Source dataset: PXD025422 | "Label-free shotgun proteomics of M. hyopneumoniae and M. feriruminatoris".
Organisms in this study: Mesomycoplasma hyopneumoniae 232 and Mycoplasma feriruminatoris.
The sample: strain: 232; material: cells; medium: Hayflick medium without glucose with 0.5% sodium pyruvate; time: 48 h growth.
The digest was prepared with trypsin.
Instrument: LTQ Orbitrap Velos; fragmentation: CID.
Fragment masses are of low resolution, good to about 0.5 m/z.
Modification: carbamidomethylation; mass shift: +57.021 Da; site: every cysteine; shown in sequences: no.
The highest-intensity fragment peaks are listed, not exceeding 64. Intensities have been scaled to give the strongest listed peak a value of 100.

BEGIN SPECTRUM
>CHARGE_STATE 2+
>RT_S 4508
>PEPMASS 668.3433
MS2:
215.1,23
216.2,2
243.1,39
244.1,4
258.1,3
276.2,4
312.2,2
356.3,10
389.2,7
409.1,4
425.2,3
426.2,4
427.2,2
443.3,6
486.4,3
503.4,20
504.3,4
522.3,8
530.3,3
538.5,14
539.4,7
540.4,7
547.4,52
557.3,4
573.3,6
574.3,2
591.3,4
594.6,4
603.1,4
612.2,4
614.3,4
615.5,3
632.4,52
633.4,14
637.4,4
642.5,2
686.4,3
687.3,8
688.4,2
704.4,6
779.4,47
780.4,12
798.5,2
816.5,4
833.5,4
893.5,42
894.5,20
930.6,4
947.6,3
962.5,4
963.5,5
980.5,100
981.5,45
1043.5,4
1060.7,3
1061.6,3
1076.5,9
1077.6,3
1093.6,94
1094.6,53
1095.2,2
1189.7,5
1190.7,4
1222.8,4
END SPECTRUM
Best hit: LEISNFENLEK - very strong
Modifications: none | Backbone bonds with an ion: 9 of 10 | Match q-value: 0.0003 | Protein match: ABC transporter ATP binding protein (mhp611, Q5ZZU6) | Taxon: Mesomycoplasma hyopneumoniae | Order not fixed by the main ion series: L1-E2
Marked peaks: 215.1 (a2), 243.1 (b2), 258.1 (y2-H2O), 276.2 (y2), 356.3 (b3), 389.2 (y3), 425.2 (b4-H2O), 443.3 (b4), 486.4 (y4-NH3), 503.4 (y4), 504.3 (y4 13C), 538.5 (y9-H2O^2), 540.4 (b5-NH3), 547.4 (y9^2), 557.3 (b5), 614.3 (y5-H2O), 632.4 (y5), 633.4 (y5 13C), 686.4 (b6-H2O), 687.3 (b6-NH3), 688.4 (b6-NH3 13C), 704.4 (b6), 779.4 (y6), 780.4 (y6 13C), 816.5 (b7-NH3), 833.5 (b7), 893.5 (y7), 894.5 (y7 13C), 962.5 (y8-H2O), 963.5 (y8-NH3), 980.5 (y8), 981.5 (y8 13C), 1043.5 (b9-NH3), 1060.7 (b9), 1076.5 (y9-NH3), 1077.6 (y9-NH3 13C), 1093.6 (y9), 1094.6 (y9 13C), 1189.7 (b10), 1190.7 (b10 13C)